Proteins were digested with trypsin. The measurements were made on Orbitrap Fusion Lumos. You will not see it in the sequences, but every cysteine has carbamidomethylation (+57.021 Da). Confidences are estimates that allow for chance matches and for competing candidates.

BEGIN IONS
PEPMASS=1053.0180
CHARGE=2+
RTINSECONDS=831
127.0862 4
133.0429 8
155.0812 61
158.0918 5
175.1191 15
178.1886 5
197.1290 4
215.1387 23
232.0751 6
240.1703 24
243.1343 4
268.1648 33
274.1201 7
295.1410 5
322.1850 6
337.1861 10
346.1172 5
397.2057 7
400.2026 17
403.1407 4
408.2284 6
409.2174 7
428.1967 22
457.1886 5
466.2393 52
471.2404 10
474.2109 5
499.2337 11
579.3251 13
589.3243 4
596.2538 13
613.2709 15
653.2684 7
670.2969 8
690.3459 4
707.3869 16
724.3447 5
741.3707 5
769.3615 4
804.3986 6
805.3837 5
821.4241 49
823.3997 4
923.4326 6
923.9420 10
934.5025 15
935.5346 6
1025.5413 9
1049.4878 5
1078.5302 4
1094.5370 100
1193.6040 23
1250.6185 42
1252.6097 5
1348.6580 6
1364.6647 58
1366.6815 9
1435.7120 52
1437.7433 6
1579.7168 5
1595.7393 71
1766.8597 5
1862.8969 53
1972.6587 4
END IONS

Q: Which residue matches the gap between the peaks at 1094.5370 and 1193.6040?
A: The residue mass of valine (V) is 99.0684, which matches the gap of 99.0670.

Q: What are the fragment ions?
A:
| m/z | ion |
|---|---|
| 175.1191 | y1 |
| 322.1850 | y2 |
| 409.2174 | y3 |
| 466.2393 | y4 |
| 579.3251 | y5 |
| 707.3869 | y6 |
| 821.4241 | y7 |
| 934.5025 | y8 |
| 1094.5370 | y9 |
| 1193.6040 | y10 |
| 1250.6185 | y11 |
| 1364.6647 | y12 |
| 1435.7120 | y13 |
| 1595.7393 | y14 |
| 1862.8969 | y17 |
| 243.1343 | b2 |
| 397.2057 | b4 |
| 741.3707 | b7 |
| 158.0918 | y1-NH3 |
| 690.3459 | y6-NH3 |
| 804.3986 | y7-NH3 |
| 923.4326 | y17-NH3 2+ |
| 215.1387 | a2 |
| 127.0862 | internal-PG-CO |
| 155.0812 | internal-PG |
| 232.0751 | internal-CA |
| 268.1648 | internal-IPG |
| 274.1201 | internal-IC |
| 346.1172 | internal-CAN |
| 403.1407 | internal-CANG |
| 428.1967 | internal-PGIC |
| 499.2337 | internal-PGICA |
| 613.2709 | internal-PGICAN |
| 133.0429 | imm(C(cam)) |
| 923.9420 | y17-NH3 2+ isotope |

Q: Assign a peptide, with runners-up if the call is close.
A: EIPGICANGVCINQIGSFR, probability 0.98

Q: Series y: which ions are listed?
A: y1, y2, y3, y4, y5, y6, y7, y8, y9, y10, y11, y12, y13, y14 and y17.